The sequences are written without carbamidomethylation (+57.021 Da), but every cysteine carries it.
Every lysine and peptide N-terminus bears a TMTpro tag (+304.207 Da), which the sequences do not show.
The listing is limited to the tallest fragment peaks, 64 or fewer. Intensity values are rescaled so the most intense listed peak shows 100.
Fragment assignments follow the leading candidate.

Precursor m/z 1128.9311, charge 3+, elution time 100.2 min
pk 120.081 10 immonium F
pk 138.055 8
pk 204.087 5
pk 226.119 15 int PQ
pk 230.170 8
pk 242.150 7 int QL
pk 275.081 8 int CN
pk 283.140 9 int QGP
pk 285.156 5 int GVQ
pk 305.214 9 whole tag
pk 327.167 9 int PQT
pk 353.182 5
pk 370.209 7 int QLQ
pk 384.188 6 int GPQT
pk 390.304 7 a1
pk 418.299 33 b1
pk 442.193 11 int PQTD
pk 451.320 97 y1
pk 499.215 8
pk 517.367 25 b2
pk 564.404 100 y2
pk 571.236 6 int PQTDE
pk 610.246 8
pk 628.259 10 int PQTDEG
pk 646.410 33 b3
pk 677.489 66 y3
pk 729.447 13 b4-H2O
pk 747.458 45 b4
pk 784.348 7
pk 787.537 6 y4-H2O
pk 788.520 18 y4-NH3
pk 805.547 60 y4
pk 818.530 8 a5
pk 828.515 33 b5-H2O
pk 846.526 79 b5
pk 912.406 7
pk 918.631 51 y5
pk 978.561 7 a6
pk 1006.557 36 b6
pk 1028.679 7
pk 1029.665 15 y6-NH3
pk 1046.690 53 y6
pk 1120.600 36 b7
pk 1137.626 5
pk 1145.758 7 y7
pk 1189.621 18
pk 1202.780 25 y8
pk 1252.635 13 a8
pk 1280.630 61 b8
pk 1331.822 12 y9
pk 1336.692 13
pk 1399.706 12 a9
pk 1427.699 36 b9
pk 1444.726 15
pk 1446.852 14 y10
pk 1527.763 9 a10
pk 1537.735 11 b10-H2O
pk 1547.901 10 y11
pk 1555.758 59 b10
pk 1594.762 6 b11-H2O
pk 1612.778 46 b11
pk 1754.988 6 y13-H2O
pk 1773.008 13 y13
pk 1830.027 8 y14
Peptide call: IVETVCNCFQGPQTDEGVQLQIIK, probability 99%
Precursor mass error: +0.0 ppm
Matched intensity: 92%
Bond coverage: 22 of 23
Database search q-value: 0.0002
From protein: Brefeldin A-inhibited guanine nucleotide-exchange protein 2 (Arfgef2, Q7TSU1)
Position in protein: 118-141
Residues whose order the peaks leave open: P12-Q13

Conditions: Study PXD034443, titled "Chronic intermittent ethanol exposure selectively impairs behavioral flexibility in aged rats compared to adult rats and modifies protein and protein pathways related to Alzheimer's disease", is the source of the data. Sample: Rattus norvegicus. Conditions of this sample: material: hippocampus; time: young adult (8 weeks old at start); tmt mix: ethanol gavage and water gavage rats; fraction: 5. Proteins were cut into peptides with trypsin. For these measurements the instrument was Q Exactive HF.